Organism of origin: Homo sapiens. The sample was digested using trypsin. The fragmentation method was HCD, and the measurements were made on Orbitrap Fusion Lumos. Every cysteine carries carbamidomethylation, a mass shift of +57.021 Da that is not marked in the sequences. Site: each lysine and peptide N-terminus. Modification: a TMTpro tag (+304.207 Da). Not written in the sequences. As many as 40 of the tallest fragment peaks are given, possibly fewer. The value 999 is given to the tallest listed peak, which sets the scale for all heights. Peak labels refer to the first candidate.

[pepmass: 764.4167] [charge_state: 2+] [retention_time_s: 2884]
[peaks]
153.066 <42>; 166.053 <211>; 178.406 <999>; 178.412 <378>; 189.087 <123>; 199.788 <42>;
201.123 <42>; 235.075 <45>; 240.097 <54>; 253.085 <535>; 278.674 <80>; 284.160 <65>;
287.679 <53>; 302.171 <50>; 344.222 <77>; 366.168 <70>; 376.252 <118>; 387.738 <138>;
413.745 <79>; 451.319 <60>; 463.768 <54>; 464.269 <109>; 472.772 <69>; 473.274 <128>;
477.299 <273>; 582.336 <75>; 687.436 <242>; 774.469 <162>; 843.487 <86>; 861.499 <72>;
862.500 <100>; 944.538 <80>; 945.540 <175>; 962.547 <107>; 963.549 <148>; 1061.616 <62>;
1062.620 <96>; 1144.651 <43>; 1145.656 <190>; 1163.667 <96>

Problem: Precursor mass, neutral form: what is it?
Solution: Subtract 1.00728 from the m/z and multiply the result by 2: 1526.819 Da.

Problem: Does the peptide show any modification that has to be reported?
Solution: Yes. Present: oxidation on M12.

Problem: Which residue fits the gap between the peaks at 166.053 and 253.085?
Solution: Observed 87.032, residue mass 87.032, matched to serine (S).

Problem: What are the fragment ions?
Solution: 166.053 is y1, 253.085 is y2, 366.168 is y3, 376.252 is b1, 477.299 is b2, 687.436 is b4, 774.469 is b5, 861.499 is b6, 962.547 is b7, 1061.616 is b8, 189.087 is y2-CH4SO, 235.075 is y2-H2O, 302.171 is y3-CH4SO, 843.487 is b6-H2O, 944.538 is b7-H2O, 1144.651 is b9-H2O

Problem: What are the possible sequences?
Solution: ATPLSSTVTLSM(ox) - 0.99